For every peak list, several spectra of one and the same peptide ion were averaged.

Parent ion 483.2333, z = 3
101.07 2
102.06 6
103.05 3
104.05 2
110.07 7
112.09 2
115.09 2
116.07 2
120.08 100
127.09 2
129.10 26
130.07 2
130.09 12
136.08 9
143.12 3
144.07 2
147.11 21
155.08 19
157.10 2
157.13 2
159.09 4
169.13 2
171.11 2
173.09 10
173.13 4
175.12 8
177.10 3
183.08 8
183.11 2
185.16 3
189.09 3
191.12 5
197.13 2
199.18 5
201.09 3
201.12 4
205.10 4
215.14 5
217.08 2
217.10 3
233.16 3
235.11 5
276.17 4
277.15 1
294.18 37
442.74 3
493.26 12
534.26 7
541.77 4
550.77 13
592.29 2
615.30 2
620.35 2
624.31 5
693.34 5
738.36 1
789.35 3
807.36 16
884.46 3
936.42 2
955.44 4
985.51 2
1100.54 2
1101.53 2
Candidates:
  EAFDTGVRYDFK [very high]
Chemical formula: C66H94N16O21; Theoretical neutral mass: 1446.6779 Da; Backbone bonds with an ion: 6 of 11; Protein's organism: Escherichia coli
Peak identities: 120.08 (immonium F) | 294.18 (y(2)) | 129.10 (y(1)-H2O) | 147.11 (y(1)) | 550.77 (y(9)²⁺) | 493.26 (y(8)²⁺) | 130.09 (y(1)-NH3) | 173.09 (a(2)) | 136.08 (immonium Y) | 183.08 (b(2)-H2O) | 534.26 (int. VRYD) | 102.06 (a(1)) | 624.31 (y(10)²⁺) | 541.77 (y(9)-H2O²⁺) | 276.17 (y(2)-H2O) | 884.46 (y(7)) | 189.09 (int. DT-CO) | 442.74 (y(7)²⁺) | 201.09 (b(2)) | 985.51 (y(8)) | 1100.54 (y(9)) | 1101.53 (y(9) iso1) | 157.10 (int. GV) | 217.08 (int. DT) | 112.09 (immonium R-NH3) | 615.30 (y(10)-H2O²⁺) | 277.15 (y(2)-NH3)

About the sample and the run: The biological material was derived from Escherichia coli. The fragmentation method was HCD.